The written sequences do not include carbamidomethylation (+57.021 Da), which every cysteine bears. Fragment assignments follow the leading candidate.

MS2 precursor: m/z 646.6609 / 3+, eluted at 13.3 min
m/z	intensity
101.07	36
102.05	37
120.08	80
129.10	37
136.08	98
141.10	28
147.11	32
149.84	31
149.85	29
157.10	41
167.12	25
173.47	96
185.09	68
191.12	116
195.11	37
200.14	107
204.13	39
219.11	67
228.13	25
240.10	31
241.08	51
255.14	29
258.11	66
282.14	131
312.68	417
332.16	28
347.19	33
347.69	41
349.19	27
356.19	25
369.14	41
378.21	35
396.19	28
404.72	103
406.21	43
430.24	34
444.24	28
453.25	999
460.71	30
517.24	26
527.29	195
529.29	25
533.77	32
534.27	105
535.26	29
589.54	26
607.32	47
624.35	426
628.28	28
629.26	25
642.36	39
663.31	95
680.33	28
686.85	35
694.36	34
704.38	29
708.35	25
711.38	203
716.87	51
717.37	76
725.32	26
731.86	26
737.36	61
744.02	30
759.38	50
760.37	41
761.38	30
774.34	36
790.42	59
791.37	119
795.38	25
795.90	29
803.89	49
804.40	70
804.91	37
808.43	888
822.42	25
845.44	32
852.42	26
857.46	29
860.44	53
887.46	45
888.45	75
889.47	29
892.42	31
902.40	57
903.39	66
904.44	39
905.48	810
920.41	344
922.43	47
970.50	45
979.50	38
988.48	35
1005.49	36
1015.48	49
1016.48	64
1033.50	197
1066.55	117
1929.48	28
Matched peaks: y4 430.24; y5 527.29; y6 624.35; y6(2+) 312.68; y7 711.38; y7(2+) 356.19; y8 808.43; y8(2+) 404.72; y9 905.48; y9(2+) 453.25; b2 406.21; b3 534.27; b4 663.31; b4(2+) 332.16; b5 791.37; b5(2+) 396.19; b6 920.41; b6(2+) 460.71; b7 1033.50; y2-17 255.14; y6-17 607.32; y7-18(2+) 347.19; y8-18 790.42; y9-17 888.45; y9-18(2+) 444.24; b5-17 774.34; b6-18 902.40; b6-17 903.39; b7-18 1015.48; b7-17 1016.48; a2 378.21; a6 892.42; a7 1005.49; internal-PS-28 157.10; internal-PP-28 167.12; internal-PS 185.09; internal-PP 195.11; internal-QE-18 240.10; internal-QE 258.11; internal-PPS 282.14; immonium Q 101.07; immonium E 102.05; immonium Y 136.08
Leading candidate: K[GG]YQEQELPPSPPSAPR
Est. probability: 99%
PTMs: a diglycine remnant of ubiquitin on K1; Error: -1.8 ppm; Backbone bonds with an ion: 11 of 15; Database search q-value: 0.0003; Protein's organism: Mus musculus; Stretches of unproven order: K1-Y2, S13-R16

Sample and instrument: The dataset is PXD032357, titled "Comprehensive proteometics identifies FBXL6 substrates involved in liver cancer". Sample organism: Mus musculus. Experimental condition: material: liver tissue; health: hepatocellular carcinoma. Proteolysis was carried out with trypsin. Spectra were recorded on Orbitrap Fusion using HCD fragmentation.